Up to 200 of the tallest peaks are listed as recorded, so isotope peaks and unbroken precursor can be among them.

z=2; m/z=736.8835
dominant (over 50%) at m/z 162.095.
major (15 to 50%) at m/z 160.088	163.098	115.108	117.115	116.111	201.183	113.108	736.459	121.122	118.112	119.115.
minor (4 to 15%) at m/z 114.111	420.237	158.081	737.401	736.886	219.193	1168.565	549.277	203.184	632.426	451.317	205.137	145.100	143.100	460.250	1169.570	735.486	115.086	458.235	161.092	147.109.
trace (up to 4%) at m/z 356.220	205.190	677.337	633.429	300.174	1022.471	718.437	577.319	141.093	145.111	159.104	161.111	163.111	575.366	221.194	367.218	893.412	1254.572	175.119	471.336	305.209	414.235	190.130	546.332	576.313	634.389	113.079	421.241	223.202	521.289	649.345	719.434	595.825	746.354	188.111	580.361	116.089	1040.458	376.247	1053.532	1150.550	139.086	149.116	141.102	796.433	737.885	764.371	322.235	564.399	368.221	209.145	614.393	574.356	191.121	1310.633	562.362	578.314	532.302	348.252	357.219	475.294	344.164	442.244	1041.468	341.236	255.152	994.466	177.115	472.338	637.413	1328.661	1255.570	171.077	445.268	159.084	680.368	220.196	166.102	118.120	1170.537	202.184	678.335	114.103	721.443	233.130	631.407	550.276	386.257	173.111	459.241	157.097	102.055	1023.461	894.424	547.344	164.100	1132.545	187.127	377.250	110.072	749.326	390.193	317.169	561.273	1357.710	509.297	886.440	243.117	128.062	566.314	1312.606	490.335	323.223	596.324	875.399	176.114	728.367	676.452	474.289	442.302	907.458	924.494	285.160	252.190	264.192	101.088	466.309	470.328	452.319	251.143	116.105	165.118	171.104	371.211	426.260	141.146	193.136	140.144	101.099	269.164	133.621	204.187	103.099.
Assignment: [iTRAQ8plex]-DEQSEEK[iTRAQ8plex] (90%)
Elemental formula: C47[13C]14H101N15[15N]2O24
Monoisotopic mass: 1471.7616 Da
Precursor error: -6.2 ppm
Explained intensity: 32%
Bonds covered: 6 of 6
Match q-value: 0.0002
Protein: Myosin-9 (MYH9, P35579)
Species: Homo sapiens
Precursor neutral mass: 1471.752 Da
Peak annotations: 102.06: imm. E; 113.11: tag reporter; 114.10: tag reporter; 114.11: tag reporter; 115.11: tag reporter; 116.11: tag reporter; 116.11: tag reporter; 117.12: tag reporter; 118.11: tag reporter; 118.12: tag reporter; 119.12: tag reporter; 121.12: tag reporter; 305.21: tag ion; 420.24: b1; 421.24: b1 iso1; 451.32: y1; 452.32: y1 iso1; 521.29: a2; 549.28: b2; 550.28: b2 iso1; 580.36: y2; 649.35: a3; 677.34: b3; 678.34: b3 iso1; 728.37: precursor-NH3(2+); 736.89: precursor(2+); 746.35: b4-H2O; 764.37: b4; 796.43: y4; 875.40: b5-H2O; 893.41: b5; 907.46: y5-NH3; 924.49: y5; 1053.53: y6

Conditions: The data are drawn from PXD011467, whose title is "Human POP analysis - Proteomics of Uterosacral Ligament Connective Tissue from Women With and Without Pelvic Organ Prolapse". Source species: Homo sapiens. Sample conditions: material: uterosacral ligament connective tissue. The protease used was trypsin. Which instrument? Q Exactive.